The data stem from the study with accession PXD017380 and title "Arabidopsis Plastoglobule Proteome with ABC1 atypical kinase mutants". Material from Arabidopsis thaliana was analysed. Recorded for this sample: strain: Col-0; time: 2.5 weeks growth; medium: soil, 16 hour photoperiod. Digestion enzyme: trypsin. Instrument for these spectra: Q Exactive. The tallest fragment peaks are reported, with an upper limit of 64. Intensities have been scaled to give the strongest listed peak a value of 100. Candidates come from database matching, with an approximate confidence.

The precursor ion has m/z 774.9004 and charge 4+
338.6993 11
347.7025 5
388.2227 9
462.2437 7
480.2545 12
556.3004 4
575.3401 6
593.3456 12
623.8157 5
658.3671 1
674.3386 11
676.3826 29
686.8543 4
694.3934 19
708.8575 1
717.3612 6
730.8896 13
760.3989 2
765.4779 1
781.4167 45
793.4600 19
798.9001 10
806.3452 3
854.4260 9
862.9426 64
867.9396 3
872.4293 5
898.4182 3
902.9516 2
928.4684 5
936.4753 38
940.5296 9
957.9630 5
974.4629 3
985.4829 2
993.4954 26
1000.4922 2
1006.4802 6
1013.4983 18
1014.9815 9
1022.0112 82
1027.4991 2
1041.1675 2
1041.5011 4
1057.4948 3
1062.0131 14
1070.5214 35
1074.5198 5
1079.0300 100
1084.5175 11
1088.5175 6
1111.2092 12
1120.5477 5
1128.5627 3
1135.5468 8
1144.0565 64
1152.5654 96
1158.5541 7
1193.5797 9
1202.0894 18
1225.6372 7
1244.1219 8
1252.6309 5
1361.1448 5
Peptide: HALGTITVFNGNFYTLTTGANERRWEK, 99%
PTMs: none; Theoretical neutral mass: 3095.5577 Da; Cleavages seen: 14 of 26; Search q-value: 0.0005; From protein: PsbP-like protein 1, chloroplastic (PPL1, P82538); Observed mass: 3095.572 Da
Peak annotations: {"b7²⁺": 347.7025, "b8-H2O²⁺": 388.2227, "y3": 462.2437, "b5": 480.2545, "b11²⁺": 556.3004, "b6-H2O": 575.3401, "b6": 593.3456, "y10²⁺": 623.8157, "y11²⁺": 674.3386, "b7-H2O": 676.3826, "b13²⁺": 686.8543, "b7": 694.3934, "y12²⁺": 730.8896, "y13²⁺": 781.4167, "b8": 793.4600, "y14-NH3²⁺": 854.4260, "y14²⁺": 862.9426, "y15²⁺": 936.4753, "b9": 940.5296, "y16²⁺": 993.4954, "y7-NH3": 1000.4922, "y17-NH3²⁺": 1013.4983, "y17²⁺": 1022.0112, "y18-NH3²⁺": 1070.5214, "y18²⁺": 1079.0300, "y9-NH3": 1128.5627, "y19-NH3²⁺": 1144.0565, "y19²⁺": 1152.5654, "y20-NH3²⁺": 1193.5797, "y20²⁺": 1202.0894, "b12": 1225.6372, "y21-NH3²⁺": 1244.1219, "y21²⁺": 1252.6309}